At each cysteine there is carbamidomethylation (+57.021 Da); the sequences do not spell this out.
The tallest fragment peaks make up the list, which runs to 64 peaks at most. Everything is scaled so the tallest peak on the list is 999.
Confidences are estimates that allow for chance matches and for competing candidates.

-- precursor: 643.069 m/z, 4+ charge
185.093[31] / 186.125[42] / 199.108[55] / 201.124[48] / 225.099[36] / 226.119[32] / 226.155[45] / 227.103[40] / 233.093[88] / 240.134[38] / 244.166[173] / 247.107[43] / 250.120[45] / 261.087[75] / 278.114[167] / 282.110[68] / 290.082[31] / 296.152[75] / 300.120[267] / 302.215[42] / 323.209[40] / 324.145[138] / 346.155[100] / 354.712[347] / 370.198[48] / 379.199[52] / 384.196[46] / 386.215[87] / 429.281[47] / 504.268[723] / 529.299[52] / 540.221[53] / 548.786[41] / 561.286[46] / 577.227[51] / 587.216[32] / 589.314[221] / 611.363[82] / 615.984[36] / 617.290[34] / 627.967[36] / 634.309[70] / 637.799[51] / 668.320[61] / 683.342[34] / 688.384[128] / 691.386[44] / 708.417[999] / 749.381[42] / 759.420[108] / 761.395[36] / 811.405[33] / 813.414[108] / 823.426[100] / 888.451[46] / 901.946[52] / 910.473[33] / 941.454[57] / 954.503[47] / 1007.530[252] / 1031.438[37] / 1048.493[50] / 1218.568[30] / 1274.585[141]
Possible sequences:
1. HWTN[+0.9840]KVTGEKLPECEAVCGKPK - 98%
Matched intensity: 28%; Stretches of unproven order: T3-N4, T7-L11, P12-E13, G19-K20, P21-K22
Peak labels: 226.155 [y2-H2O]; 244.166 [y2]; 296.152 [a2]; 324.145 [b2]; 346.155 [int CGK]; 384.196 [b6 2+]; 429.281 [y4]; 540.221 [b4]; 587.216 [int PECEA]; 589.314 [y5]; 627.967 [b16 3+]; 637.799 [y11 2+]; 668.320 [b5]; 688.384 [y6]; 749.381 [y20 3+]; 759.420 [y7]; 761.395 [b13 2+]; 811.405 [y21 3+]; 888.451 [y8]; 901.946 [y16 2+]; 941.454 [b16 2+]; 1048.493 [y9]; 1274.585 [y11]

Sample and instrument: The specimen is from Ursus arctos arctos. Recorded for this sample: material: blood plasma (EDTA); extract: 50K MWCO filter permeate. Protease for the digest: trypsin. MS2 spectra: HCD, acquired on Q Exactive HF.